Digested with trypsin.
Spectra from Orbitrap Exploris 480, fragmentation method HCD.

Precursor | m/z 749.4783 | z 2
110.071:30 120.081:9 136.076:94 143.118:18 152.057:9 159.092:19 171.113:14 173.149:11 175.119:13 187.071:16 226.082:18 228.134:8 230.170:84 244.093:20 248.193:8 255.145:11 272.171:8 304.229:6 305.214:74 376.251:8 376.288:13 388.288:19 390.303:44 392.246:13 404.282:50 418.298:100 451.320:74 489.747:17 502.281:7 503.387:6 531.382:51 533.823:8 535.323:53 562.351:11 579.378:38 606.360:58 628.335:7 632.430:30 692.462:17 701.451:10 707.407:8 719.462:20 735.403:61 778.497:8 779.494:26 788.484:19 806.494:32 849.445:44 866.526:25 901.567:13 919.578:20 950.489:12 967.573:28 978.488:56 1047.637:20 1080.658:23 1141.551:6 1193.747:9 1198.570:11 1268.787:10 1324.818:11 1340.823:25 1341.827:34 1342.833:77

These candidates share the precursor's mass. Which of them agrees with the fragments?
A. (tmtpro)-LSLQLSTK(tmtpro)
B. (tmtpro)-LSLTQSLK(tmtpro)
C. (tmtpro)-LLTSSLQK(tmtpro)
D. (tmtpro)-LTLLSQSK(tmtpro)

Option C, (tmtpro)-LLTSSLQK(tmtpro).

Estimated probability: 0.99
What each peak is: {"305.21": "intact tag", "390.30": "a1", "418.30": "b1", "451.32": "y1", "503.39": "a2", "531.38": "b2", "562.35": "y2-NH3", "579.38": "y2", "632.43": "b3", "692.46": "y3", "701.45": "b4-H2O", "719.46": "b4", "778.50": "a5", "779.49": "y4", "788.48": "b5-H2O", "806.49": "b5", "866.53": "y5", "901.57": "b6-H2O", "919.58": "b6", "967.57": "y6", "1047.64": "b7", "1080.66": "y7"}